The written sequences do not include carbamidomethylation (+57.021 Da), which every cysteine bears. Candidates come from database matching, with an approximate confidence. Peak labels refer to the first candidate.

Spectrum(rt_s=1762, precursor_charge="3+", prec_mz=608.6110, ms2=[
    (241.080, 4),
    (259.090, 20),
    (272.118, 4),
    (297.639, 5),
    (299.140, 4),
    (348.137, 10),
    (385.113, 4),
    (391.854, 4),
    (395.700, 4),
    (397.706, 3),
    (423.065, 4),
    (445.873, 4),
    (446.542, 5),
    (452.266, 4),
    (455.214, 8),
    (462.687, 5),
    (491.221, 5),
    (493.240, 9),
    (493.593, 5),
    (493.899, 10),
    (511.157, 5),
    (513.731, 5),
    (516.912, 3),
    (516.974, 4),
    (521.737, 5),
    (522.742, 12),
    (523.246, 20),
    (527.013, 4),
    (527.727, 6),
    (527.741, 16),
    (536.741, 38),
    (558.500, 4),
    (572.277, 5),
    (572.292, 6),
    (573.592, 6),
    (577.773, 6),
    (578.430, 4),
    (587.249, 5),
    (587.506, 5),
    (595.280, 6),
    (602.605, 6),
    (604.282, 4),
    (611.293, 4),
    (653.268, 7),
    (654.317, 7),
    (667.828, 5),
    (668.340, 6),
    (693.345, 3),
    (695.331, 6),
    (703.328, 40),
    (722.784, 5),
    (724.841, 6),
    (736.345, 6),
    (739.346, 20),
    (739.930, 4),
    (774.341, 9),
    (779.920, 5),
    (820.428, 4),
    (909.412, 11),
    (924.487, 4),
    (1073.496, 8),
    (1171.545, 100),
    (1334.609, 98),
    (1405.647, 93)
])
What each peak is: 348.137 -> y3+; 653.268 -> y6+; 523.246 -> b5+; 297.639 -> b6++; 909.412 -> b9+; 455.214 -> b9++; 536.741 -> b10++; 1171.545 -> b11+; 1334.609 -> b12+; 1405.647 -> b13+; 703.328 -> b13++; 259.090 -> y2-H2O+; 739.346 -> y14-H2O++; 527.741 -> b10-H2O++; 577.773 -> b11-NH3++; 602.605 -> parent-H2O+++
Proposed peptide: RGDGHADLSYVYAAAEE (confident)
Modified residues: none | Molecular formula: C78H114N22O29 | Monoisotopic mass: 1822.8122 Da | Share of listed intensity explained: 67% | Bonds covered: 8 of 16 | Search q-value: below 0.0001 | Residues whose order the peaks leave open: R1-H5, D7-S9, A15-E17

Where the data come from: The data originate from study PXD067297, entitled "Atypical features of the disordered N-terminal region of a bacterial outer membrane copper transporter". In terms of species, the sample is from Caulobacter vibrioides NA1000. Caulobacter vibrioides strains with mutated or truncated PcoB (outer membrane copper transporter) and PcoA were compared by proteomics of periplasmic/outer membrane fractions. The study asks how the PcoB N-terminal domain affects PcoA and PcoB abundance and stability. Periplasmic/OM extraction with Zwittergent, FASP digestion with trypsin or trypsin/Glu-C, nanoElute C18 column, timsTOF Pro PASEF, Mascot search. Experimental condition: strain: NA1000; medium: PYE. For digestion, trypsin was used. Measured on timsTOF Pro.